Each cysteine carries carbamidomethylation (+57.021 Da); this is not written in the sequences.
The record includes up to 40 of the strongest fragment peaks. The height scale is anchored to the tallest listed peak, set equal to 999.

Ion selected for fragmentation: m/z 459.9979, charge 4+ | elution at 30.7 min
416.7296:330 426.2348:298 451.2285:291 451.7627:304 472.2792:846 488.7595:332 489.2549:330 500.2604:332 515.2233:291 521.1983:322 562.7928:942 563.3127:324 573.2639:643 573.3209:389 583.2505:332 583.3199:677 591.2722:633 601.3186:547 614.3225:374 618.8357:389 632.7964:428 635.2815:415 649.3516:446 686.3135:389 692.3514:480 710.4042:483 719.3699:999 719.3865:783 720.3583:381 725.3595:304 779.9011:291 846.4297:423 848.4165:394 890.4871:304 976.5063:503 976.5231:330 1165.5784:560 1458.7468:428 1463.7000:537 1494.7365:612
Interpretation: LTKEEIFSGIKNNSEK (very likely, 90%)
Modified residues: none; Molecular formula: C80H133N21O28; Calculated mass: 1835.9629 Da; Precursor mass error: -0.2 ppm; Matched intensity: 34%; Bonds covered: 7 of 15; Precursor neutral mass: 1835.962 Da; Stretches of unproven order: L1-K3, I6-F7, S8-G9, N12-K16
Annotated peaks: {"y7^2": 416.7296, "b4": 472.2792, "y9^2": 488.7595, "y5-H2O": 573.2639, "a5": 573.3209, "y5": 591.2722, "b5": 601.3186, "y11^2": 618.8357, "y6": 719.3699, "y9": 976.5063, "y13": 1494.7365}

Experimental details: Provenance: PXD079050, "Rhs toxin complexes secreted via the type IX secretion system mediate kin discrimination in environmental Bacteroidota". organism=Chryseobacterium nematophagum. The protease here was trypsin. The spectra were recorded on timsTOF HT.